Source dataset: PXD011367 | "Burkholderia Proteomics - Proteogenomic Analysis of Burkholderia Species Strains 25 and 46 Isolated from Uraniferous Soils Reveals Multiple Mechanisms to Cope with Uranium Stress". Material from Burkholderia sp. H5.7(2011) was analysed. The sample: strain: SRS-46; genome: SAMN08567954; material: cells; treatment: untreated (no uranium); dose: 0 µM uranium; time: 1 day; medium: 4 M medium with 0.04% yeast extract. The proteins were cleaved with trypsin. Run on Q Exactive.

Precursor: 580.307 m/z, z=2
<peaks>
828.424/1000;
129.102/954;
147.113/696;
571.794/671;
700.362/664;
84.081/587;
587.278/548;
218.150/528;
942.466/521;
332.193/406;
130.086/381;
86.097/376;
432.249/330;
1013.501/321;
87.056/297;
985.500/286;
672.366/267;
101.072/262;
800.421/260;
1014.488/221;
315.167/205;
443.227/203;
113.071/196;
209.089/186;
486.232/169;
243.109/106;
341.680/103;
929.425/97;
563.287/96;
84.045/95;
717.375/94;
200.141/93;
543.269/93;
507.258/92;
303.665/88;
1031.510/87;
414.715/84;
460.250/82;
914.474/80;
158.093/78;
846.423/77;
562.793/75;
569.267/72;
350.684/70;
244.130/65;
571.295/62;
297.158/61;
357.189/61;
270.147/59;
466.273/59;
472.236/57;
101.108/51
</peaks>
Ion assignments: y1 (147.11); y2 (218.15); y3 (332.19); y4 (460.25); b3 (357.19); b4 (486.23); b5 (587.28); b6 (700.36); b6^2+ (350.68); b7 (828.42); b7^2+ (414.72); b8 (942.47); b9 (1013.50); b9^2+ (507.26); y1-H2O (129.10); y1-NH3 (130.09); y2-H2O (200.14); y3-NH3 (315.17); y4-NH3 (443.23); y9-H2O (985.50); b5-H2O (569.27); b6-H2O^2+ (341.68); a6 (672.37); a8 (914.47); prec-NH3^2+ (571.79); internal-QN (243.11); imm(E-H2O) (84.05); imm(K-NH3) (84.08); imm(L/I) (86.10); imm(N) (87.06); imm(Q) (101.07); imm(K) (101.11)
Match: RAEETLQNAK
Posterior probability: 99%
Modified residues: none | Elemental formula: C47H82N16O18 | Matched intensity: 82% | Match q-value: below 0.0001